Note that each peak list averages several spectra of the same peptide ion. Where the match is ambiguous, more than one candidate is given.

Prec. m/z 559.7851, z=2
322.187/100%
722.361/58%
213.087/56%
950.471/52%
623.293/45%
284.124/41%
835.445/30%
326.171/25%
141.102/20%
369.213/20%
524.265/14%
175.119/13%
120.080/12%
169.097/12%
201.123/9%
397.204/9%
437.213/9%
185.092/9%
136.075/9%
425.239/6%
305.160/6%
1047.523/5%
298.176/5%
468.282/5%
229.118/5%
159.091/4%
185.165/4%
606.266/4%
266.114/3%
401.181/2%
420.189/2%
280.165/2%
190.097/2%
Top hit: APDIVWDFR
ID confidence: confident, 99%
Elemental formula: C53H75N13O14
Intensity explained: 95%
Cleavages seen: 8 of 8
Peak annotations: 120.080 -> imm(F) | 141.102 -> a2 | 159.091 -> imm(W) | 169.097 -> b2 | 175.119 -> y1 | 185.092 -> internal-PD-28 | 201.123 -> internal-DI-28 | 213.087 -> internal-PD | 229.118 -> internal-DI | 266.114 -> b3-18 | 284.124 -> b3 | 305.160 -> y2-17 | 322.187 -> y2 | 326.171 -> internal-PDI | 369.213 -> a4 | 397.204 -> b4 | 401.181 -> internal-VWD | 420.189 -> y3-17 | 425.239 -> internal-PDIV | 437.213 -> y3 | 524.265 -> y8(2+) | 606.266 -> y4-17 | 623.293 -> y4 | 722.361 -> y5 | 835.445 -> y6 | 950.471 -> y7 | 1047.523 -> y8

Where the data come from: The sample originates from Escherichia coli. Ion dissociation was performed by HCD.